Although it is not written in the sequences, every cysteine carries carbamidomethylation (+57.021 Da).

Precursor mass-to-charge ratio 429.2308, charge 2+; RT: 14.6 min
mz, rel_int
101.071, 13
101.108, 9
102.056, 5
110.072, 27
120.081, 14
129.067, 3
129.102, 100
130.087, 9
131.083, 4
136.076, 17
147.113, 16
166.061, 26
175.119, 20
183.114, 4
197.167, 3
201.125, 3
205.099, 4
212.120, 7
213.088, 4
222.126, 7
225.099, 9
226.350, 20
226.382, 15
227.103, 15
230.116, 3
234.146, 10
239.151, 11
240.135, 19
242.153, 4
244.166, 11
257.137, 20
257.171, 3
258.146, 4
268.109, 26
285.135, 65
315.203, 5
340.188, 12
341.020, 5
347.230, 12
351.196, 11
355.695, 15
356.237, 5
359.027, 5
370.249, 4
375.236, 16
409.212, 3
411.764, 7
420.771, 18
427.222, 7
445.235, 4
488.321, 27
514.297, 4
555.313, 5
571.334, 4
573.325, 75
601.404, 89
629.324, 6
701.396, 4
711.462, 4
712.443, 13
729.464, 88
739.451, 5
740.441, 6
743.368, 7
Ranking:
1) FHPELSK | 99%
Mods: none | Chemical formula: C40H60N10O11 | Calculated mass: 856.4443 Da | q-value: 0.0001 | Protein's organism: Homo sapiens | Order not fixed by the main ion series: P3-E4
Peak annotations:
147.11 → y1
234.15 → y2
347.23 → y3
573.33 → y5
355.70 → y6 2+
285.14 → b2
129.10 → y1-H2O
130.09 → y1-NH3
555.31 → y5-H2O
257.14 → a2
340.19 → PEL internal
427.22 → PELS internal
101.11 → immonium K
102.06 → immonium E
110.07 → immonium H
120.08 → immonium F
Likely also present: LNDAQAPK, charge 2, m/z 428.73; its peaks: y2 244.17, y3 315.20, y5 514.30, y6 629.32, y7 743.37

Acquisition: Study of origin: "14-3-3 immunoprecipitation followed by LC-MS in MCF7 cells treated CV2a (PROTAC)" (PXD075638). The sample is from Homo sapiens. Recorded for this sample: strain: MCF7; material: cells; extract: pan-14-3-3 immunoprecipitation. The protease used was trypsin. Mass spectrometer: Orbitrap Exploris 480. Fragmentation method: HCD.